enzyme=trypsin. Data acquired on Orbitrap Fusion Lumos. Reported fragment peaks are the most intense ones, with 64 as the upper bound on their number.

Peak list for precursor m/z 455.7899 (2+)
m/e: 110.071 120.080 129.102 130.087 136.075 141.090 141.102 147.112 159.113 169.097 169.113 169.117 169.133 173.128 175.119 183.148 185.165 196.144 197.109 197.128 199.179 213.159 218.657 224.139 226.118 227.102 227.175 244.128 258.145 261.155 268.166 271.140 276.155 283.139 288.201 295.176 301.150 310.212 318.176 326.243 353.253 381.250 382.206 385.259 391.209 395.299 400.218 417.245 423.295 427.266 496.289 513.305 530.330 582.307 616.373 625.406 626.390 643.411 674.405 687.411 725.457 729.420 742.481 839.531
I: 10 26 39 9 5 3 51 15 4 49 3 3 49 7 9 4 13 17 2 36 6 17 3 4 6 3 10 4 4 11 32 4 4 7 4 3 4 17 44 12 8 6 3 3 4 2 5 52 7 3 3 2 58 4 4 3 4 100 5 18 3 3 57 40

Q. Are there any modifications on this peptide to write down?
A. No, nothing to report.

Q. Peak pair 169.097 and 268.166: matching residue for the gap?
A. The difference is 99.069, which corresponds to valine (V), residue mass 99.068.

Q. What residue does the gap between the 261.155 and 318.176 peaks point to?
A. The distance between the peaks is 57.021, which fits the residue mass of glycine (G), 57.021.

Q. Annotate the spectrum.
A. 147.112 is y1 | 261.155 is y2 | 318.176 is y3 | 417.245 is y4 | 530.330 is y5 | 643.411 is y6 | 742.481 is y7 | 839.531 is y8 | 169.097 is b2 | 268.166 is b3 | 381.250 is b4 | 129.102 is y1-H2O | 130.087 is y1-NH3 | 244.128 is y2-NH3 | 301.150 is y3-NH3 | 400.218 is y4-NH3 | 513.305 is y5-NH3 | 626.390 is y6-NH3 | 725.457 is y7-NH3 | 141.102 is a2 | 353.253 is a4 | 169.133 is int PV-CO | 185.165 is int VI-CO | 197.128 is int PV | 199.179 is int II-CO | 213.159 is int VI | 227.175 is int II | 271.140 is int VGN | 310.212 is int PVI | 326.243 is int VII | 423.295 is int PVII

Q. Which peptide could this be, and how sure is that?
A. APVIIVGNK
Probability: 99%

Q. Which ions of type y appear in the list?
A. y1, y2, y3, y4, y5, y6, y7 and y8.

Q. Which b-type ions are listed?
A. b2, b3 and b4.

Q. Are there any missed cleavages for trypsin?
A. Missed sites: 0.

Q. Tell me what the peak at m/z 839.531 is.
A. m/z 839.531: y8, the last 8 residues (PVIIVGNK), charge 1+.